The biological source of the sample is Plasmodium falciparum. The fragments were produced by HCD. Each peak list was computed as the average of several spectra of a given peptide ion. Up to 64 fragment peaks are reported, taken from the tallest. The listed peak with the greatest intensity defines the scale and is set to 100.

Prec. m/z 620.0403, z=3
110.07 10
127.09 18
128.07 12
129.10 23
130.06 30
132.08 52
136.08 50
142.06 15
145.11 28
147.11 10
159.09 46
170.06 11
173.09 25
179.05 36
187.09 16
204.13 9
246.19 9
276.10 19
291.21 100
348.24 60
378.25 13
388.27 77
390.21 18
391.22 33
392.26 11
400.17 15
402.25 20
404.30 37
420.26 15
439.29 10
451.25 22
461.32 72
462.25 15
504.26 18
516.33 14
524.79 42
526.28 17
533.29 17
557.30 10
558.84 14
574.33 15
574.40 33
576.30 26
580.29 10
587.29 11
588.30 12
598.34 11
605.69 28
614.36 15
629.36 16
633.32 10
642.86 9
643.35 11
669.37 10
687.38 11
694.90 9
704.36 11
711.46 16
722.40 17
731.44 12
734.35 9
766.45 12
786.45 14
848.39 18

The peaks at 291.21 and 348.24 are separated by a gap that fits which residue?
Measured gap 57.03 versus residue mass 57.02: a match to glycine (G).

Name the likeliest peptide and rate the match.
[iTRAQ4plex]-K[iTRAQ4plex]YWPANVHIIGK[iTRAQ4plex]
Chance of being right: 99%

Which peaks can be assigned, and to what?
H immonium: 110.07
Y immonium: 136.08
whole tag: 145.11
W immonium: 159.09
y1: 291.21
y2: 348.24
y3: 461.32
b6++: 524.79
b7++: 574.33
y4: 574.40
b8++: 642.86
b8++ isotope: 643.35
y5: 711.46
b3: 766.45